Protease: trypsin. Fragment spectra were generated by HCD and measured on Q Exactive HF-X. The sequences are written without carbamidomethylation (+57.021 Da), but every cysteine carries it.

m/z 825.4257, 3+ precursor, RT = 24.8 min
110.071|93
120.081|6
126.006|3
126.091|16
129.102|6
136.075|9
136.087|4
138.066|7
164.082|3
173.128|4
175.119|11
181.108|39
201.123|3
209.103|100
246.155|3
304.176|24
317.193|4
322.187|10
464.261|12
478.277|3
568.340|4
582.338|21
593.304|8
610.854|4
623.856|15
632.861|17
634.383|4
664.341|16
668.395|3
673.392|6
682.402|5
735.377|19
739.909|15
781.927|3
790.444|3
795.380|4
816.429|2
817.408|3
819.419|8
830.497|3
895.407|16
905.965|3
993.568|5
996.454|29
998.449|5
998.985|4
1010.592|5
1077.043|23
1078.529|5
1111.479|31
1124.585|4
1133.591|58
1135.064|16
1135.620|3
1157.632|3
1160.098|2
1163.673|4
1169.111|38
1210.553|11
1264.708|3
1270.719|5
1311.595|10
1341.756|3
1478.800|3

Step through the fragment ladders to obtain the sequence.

The 3+ precursor ion, m/z 825.4257, has neutral mass 2473.255 Da.

We read the y series from the C-terminus, starting from water plus a proton (19.018):
y1 175.119: +156.101 = R
y2 246.155: +71.036 = A
y3 317.193: +71.038 = A
y4 464.261: +147.068 = F
y5 593.304: +129.043 = E
y6 664.341: +71.037 = A
y7 735.377: +71.036 = A
y8 895.407: +160.030 = C(+57.02)
y9 996.454: +101.047 = T
y10 1111.479: +115.025 = D
y11 1210.553: +99.074 = V
y12 1311.595: +101.042 = T
Last y ion to MH+: 1162.67 = an unassigned stretch

Stepping through the b ions from the N-terminus, beginning from a proton (1.007):
b2 209.103: +208.096 = a gap that could be A + H
b3 322.187: +113.084 = L/I
b ion 478.277: +156.090 = a gap that could be R, or G + V
b ion 634.383: +156.106 = R
b ion 830.497: +196.114 = a gap that could be P + V
b ion 993.568: +163.071 = Y
b ion 1163.673: +170.105 = a gap that could be A + V, or G + L/I
b ion 1264.708: +101.035 = T
b ion 1478.800: +214.092 = a gap that could be D + V

What the steps support is [gap 208.096]L[gap 156.090]R[gap 196.114]Y[gap 170.105]TVDTCAAEFAAR; they leave the rest open. Leu and Ile weigh the same, so both are written L.

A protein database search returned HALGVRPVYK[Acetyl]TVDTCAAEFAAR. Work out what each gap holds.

HA accounts for the 208.096 gap (calc. 208.096).
GV accounts for the 156.090 gap (calc. 156.090).
PV accounts for the 196.114 gap (calc. 196.121).
K[Acetyl] accounts for the 170.105 gap (calc. 170.106).
Whole peptide: calculated 2473.254 Da, measured 2473.255.

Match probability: 0.99
Interpreted peaks:
mz,ion
110.071,immonium H
120.081,immonium F
126.091,immonium K(ac)-NH3
136.075,immonium Y
173.128,internal-TV-CO
175.119,y1
181.108,a2
201.123,internal-TV
209.103,b2
246.155,y2
304.176,b3-H2O
317.193,y3
322.187,b3
464.261,y4
478.277,b5
582.338,b10++
593.304,y5
623.856,b11-H2O++
632.861,b11++
634.383,b6
664.341,y6
673.392,b12-H2O++
682.402,b12++
735.377,y7
739.909,b13++
781.927,b14-NH3++
819.419,p-H2O+++
830.497,b8
895.407,y8
905.965,b16++
993.568,b9
996.454,y9
1077.043,y19++
1111.479,y10
1124.585,y20-H2O++
1133.591,y20++
1160.098,y21-H2O++
1163.673,b10
1169.111,y21++
1210.553,y11
1264.708,b11
1311.595,y12
1478.800,b13